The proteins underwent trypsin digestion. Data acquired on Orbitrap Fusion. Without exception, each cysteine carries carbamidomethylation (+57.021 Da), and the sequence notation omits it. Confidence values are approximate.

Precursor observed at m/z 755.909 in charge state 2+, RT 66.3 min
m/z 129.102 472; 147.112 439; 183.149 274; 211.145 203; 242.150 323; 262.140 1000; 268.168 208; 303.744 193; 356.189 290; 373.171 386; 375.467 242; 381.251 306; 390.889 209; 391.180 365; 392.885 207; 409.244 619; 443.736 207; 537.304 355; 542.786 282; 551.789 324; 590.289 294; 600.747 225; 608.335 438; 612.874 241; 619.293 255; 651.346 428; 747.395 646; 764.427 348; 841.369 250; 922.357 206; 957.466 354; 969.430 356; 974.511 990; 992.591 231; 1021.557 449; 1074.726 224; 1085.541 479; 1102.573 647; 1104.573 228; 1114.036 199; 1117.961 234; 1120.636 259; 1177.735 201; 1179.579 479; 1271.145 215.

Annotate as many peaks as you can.
147.112 y1, 262.140 y2, 391.180 y3, 619.293 y5, 747.395 y6, 974.511 y8, 1102.573 y9, 551.789 y9++, 608.335 y10++, 409.244 b4, 537.304 b5, 651.346 b6, 764.427 b7, 1021.557 b9, 1120.636 b10, 129.102 y1-H2O, 373.171 y3-H2O, 1085.541 y9-NH3, 542.786 y9-H2O++, 268.168 a3, 381.251 a4, 242.150 int(LQ)

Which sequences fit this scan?
[-17.0265]-QALLQNLKEVEDK
Confidence: 99%
Other candidates: nothing close

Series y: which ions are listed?
y1, y2, y3, y5, y6, y8, y9 and y10.

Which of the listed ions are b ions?
b4, b5, b6, b7, b9 and b10.

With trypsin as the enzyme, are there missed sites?
The enzyme failed to cut after K8, giving a count of 1.

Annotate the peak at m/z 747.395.
The peak at m/z 747.395 is assigned to y6, which represents the last 6 residues (KEVEDK), charge 1+.